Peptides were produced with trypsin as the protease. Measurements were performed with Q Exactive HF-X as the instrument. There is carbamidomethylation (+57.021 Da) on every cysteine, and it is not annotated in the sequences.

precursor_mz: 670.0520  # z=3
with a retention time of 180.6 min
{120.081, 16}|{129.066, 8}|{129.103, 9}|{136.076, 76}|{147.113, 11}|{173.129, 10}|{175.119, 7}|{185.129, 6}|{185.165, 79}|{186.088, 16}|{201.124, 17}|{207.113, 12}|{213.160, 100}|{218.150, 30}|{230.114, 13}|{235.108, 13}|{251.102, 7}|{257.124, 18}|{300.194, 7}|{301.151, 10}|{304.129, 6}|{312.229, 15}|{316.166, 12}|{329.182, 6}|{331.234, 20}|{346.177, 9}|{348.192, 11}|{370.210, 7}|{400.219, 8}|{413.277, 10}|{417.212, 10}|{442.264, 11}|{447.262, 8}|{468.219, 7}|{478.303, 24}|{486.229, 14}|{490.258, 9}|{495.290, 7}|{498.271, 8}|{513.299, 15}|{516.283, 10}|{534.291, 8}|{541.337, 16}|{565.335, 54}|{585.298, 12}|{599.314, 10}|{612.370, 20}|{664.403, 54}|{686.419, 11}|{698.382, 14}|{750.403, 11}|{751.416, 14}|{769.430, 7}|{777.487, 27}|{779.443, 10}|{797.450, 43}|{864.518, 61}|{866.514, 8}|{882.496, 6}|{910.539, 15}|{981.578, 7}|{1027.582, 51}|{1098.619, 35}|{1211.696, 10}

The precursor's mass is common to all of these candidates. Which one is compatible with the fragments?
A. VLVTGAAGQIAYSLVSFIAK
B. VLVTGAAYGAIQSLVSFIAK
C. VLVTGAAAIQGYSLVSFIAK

Choose A, VLVTGAAGQIAYSLVSFIAK.

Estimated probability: 99%
What each peak is: 213.160 is b2, 185.165 is a2, 136.076 is imm Y, 864.518 is y8, 664.403 is y6, 565.335 is y5, 1027.582 is y9, 797.450 is b9, 1098.619 is y10, 218.150 is y2, 777.487 is y7, 478.303 is y4, 612.370 is b7, 331.234 is y3, 257.124 is int AGQ, 201.124 is y2-17, 186.088 is int GQ, 120.081 is imm F, 541.337 is b6, 910.539 is b10, 312.229 is b3, 230.114 is int TGA, 235.108 is int AY, 207.113 is int AY-28, 147.113 is y1, 348.192 is int IAY, 301.151 is int TGAA, 1211.696 is y11, 413.277 is b4, 779.443 is b9-18, 129.103 is y1-18, 129.066 is int GA, 447.262 is int LVSF, 300.194 is int SLV, 981.578 is b11, 251.102 is int YS, 370.210 is int AGQI, 329.182 is int VTGA, 185.129 is int IA